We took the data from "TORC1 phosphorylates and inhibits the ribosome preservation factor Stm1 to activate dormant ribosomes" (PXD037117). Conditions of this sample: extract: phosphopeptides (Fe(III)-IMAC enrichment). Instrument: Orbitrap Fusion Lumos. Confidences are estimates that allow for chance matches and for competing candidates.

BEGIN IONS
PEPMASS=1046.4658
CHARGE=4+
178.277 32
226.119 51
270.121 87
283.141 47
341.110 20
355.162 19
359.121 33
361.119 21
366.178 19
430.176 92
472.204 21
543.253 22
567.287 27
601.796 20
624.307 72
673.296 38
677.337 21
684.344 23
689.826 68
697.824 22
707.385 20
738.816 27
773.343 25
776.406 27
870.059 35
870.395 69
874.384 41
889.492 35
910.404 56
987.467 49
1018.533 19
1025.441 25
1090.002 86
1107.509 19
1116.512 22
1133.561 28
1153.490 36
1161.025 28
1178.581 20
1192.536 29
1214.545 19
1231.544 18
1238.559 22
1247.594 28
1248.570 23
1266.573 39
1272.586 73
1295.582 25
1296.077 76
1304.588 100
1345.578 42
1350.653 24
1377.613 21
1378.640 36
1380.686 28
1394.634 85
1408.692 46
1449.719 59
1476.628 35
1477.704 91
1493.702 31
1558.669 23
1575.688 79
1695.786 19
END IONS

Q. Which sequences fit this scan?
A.
1) S[+79.9663]PPREQVIEDNMVPQGM[+15.9949]PEQETTVGAIQDHTESSVHN - very high

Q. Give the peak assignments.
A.
- int(PQ), 226.119
- y2, 270.121
- int(PQG), 283.141
- int(EDN-18), 341.110
- int(PEQ), 355.162
- int(EDN), 359.121
- int(DNM), 361.119
- int(PQGM[+15.9949]), 430.176
- int(IEDN), 472.204
- y5, 543.253
- b10-98^2, 567.287
- b11-98^2, 624.307
- b11^2, 673.296
- b6-98, 677.337
- b12-98^2, 689.826
- y13^2, 697.824
- int(PPREQV), 707.385
- b12^2, 738.816
- y7, 773.343
- b7-98, 776.406
- y24^3, 870.059
- y24^3 isotope, 870.395
- b7, 874.384
- b8-98, 889.492
- y8, 910.404
- b8, 987.467
- b9-98, 1018.533
- y9, 1025.441
- y20^2, 1090.002
- b9, 1116.512
- b10-98, 1133.561
- y10, 1153.490
- b10, 1231.544
- b11-98, 1247.594
- y11-18, 1248.570
- y11, 1266.573
- y24-64^2, 1272.586
- y24-18^2, 1295.582
- y24-17^2, 1296.077
- y24^2, 1304.588
- b11, 1345.578
- y13-17, 1377.613
- b12-98, 1378.640
- y13, 1394.634
- b12, 1476.628
- b13-98, 1477.704
- y14, 1493.702
- b13-17, 1558.669
- b13, 1575.688
- y16, 1695.786

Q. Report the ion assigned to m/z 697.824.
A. It is y13^2 at m/z 697.824: the last 13 residues (GAIQDHTESSVHN), charge 2+.